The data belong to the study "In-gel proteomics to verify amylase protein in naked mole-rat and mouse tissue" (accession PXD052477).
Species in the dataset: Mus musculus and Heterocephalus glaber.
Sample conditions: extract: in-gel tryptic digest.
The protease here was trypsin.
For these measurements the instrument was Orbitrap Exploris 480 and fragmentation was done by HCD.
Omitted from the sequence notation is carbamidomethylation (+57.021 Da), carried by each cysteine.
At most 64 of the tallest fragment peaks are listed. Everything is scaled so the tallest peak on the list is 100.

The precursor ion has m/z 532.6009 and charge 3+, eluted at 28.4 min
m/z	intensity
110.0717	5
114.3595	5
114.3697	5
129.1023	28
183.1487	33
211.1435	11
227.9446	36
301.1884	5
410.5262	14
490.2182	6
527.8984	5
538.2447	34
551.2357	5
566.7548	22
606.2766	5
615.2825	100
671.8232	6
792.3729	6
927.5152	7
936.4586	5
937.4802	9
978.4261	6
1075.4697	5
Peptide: GVPLPGPGEACREEK
ID confidence: very likely, 90%
Modifications: only the fixed ones; Chemical formula: C67H110N20O23S; Mass error: +2.2 ppm; Protein: N-acylglucosamine 2-epimerase (Naa10, A0AAX6SJD5); Species: Heterocephalus glaber; Observed mass: 1594.781 Da; Order taken from the database: G1-P3, G8-E9, A10-K15
Annotation:
110.0717	5	unknown
114.3595	5	unknown
114.3697	5	unknown
129.1023	28	a2
183.1487	33	PL-CO internal
211.1435	11	PL internal
227.9446	36	unknown
301.1884	5	unknown
410.5262	14	unknown
490.2182	6	unknown
527.8984	5	unknown
538.2447	34	y9²⁺
551.2357	5	unknown
566.7548	22	y10²⁺
606.2766	5	y11-H2O²⁺
615.2825	100	y11²⁺
671.8232	6	y12²⁺
792.3729	6	y6
927.5152	7	unknown
936.4586	5	unknown
937.4802	9	unknown
978.4261	6	y8
1075.4697	5	y9